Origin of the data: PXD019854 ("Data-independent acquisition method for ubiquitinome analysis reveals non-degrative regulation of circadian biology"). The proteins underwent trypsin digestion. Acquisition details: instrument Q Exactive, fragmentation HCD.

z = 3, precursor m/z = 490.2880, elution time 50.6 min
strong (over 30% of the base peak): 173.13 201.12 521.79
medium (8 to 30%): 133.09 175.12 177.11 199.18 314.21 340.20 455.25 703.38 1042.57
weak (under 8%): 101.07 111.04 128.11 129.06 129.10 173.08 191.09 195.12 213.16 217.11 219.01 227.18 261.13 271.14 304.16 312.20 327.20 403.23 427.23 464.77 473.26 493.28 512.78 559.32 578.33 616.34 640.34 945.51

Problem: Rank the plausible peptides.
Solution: TVLLPK[+114.0429]SGGVVER (prob. 99%)

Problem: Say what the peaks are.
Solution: 175.12 (y(1)); 304.16 (y(2)); 403.23 (y(3)); 559.32 (y(5)); 616.34 (y(6)); 703.38 (y(7)); 945.51 (y(8)); 473.26 (y(8)^2); 1042.57 (y(9)); 521.79 (y(9)^2); 578.33 (y(10)^2); 201.12 (b(2)); 314.21 (b(3)); 512.78 (y(9)-18^2); 173.13 (a(2)); 199.18 (LL-28 internal); 213.16 (VL internal); 227.18 (LL internal); 312.20 (PK[+114.0429]-28 internal); 340.20 (PK[+114.0429] internal); 427.23 (PK[+114.0429]S internal); 640.34 (PK[+114.0429]SGGV internal)

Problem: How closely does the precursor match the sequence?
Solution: +0.8 ppm, based on a calculated m/z of 490.2876.

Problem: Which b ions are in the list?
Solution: b2 and b3.

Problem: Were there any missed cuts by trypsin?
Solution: Zero.